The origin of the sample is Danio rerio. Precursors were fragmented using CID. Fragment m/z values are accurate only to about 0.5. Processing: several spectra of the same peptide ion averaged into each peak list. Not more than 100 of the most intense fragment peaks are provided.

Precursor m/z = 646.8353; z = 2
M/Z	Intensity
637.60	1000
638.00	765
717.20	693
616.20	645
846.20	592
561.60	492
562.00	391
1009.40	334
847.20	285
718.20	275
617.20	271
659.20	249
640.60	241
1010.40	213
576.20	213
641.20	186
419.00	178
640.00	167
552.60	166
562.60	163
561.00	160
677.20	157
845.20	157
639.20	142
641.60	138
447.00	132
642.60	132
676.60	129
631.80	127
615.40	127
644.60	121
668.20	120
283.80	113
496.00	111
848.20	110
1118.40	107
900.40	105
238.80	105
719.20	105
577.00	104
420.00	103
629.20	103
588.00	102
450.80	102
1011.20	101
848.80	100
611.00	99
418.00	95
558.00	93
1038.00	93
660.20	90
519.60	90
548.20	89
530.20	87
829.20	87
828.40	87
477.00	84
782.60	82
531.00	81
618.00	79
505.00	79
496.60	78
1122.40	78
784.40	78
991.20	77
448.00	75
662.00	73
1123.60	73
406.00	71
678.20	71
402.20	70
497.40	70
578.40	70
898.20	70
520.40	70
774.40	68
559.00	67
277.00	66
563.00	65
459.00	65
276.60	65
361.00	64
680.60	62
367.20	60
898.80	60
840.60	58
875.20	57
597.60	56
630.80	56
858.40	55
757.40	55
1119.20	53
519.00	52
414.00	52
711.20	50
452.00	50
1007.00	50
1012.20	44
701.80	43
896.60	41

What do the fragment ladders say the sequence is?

The uncharged mass of the precursor at m/z 646.8353 (2+) is 1291.656 Da.

y ladder, read from the C-terminal end, beginning with water plus a proton (19.018):
y2 361.00: +341.98 = tentatively R + W, order unknown
y3 418.00: +57.00 = G
y5 616.20: +198.20 = tentatively P + T, or V + V, order unknown
y6 717.20: +101.00 = T
y7 846.20: +129.00 = E
y8 1009.40: +163.20 = Y
y9 1122.40: +113.00 = L/I
From the final y ion to the whole peptide (MH+): 170.26 = tentatively A + V, or G + L/I, order unknown

b ions in order from the N-terminus, measured from a proton (1.007):
b ion 447.00: +445.99 = a gap of unknown composition
b ion 576.20: +129.20 = E
b ion 677.20: +101.00 = T
b ion 774.40: +97.20 = P
b ion 875.20: +100.80 = T
b ion 1118.40: +243.20 = tentatively D + K/Q, or E + N, or G + W, or R + S, order unknown
MH+ minus water minus the last b ion: 156.25 = R

Given the precursor mass, the b ion at 1118.40 and the y ion at 361.00 break bonds that are 185.73 apart: W

Combined: [170.26]LYETPTGWR. These steps give only the mass of each gap. Each L may be isoleucine.

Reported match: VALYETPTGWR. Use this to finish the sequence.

The gap of 170.26 is VA, calculated 170.106.
Whole peptide: calculated 1291.656 Da, measured 1291.656.

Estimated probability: 99%
Identified fragments:
y2 361.00
y3 418.00
b4 447.00
a5 548.20
y9^2+ 561.60
b5 576.20
y5 616.20
y5 M+1 617.20
parent-18^2+ 637.60
b6-18 659.20
b6-18 M+1 660.20
b6 677.20
b6 M+1 678.20
y6 717.20
y6 M+1 718.20
b7 774.40
y7 846.20
y7 M+1 847.20
b8 875.20
y8 1009.40
y8 M+1 1010.40
b10 1118.40
y9 1122.40